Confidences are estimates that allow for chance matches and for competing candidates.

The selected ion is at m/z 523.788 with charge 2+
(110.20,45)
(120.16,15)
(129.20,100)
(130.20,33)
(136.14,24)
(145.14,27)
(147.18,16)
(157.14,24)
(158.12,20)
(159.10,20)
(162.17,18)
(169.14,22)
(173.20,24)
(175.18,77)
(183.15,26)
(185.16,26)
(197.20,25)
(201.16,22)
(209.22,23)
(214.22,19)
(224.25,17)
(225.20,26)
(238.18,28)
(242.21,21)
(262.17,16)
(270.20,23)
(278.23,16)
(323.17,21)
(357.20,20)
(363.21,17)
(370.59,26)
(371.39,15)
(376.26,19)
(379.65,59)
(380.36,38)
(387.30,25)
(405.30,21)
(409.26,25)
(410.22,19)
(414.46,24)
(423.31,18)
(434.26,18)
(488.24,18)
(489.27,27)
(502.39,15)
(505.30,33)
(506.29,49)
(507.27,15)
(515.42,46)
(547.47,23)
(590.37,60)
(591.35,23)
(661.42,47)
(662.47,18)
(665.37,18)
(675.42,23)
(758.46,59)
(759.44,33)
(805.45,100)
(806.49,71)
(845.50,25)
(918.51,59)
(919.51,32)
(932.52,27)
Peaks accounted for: 175.18 (y1 +R), 387.30 (y3 +VL), 502.39 (y4 +D), 805.45 (y7 +GMD), 918.51 (y8 +L), 242.21 (b2 +KL), 380.36 (b7(2+)), 157.14 (y1-18), 270.20 (y2-18), 224.25 (b2-18), 225.20 (b2-17), 214.22 (a2), 919.51 (y8 M+1)
Potential peptides: {"KLGMDDVLR": "95%"}
Chemical formula: C44H79N13O14S | Intensity explained: 25% | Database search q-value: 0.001 | Precursor neutral mass: 1045.561 Da | Order taken from the database: G3-D5

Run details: The sample was taken from Trypanosoma brucei. Enzymatic digestion was performed using trypsin. The instrument in this experiment was Orbitrap Fusion Lumos; ions were fragmented by HCD. The fragment scans are low resolution (about ±0.5 m/z).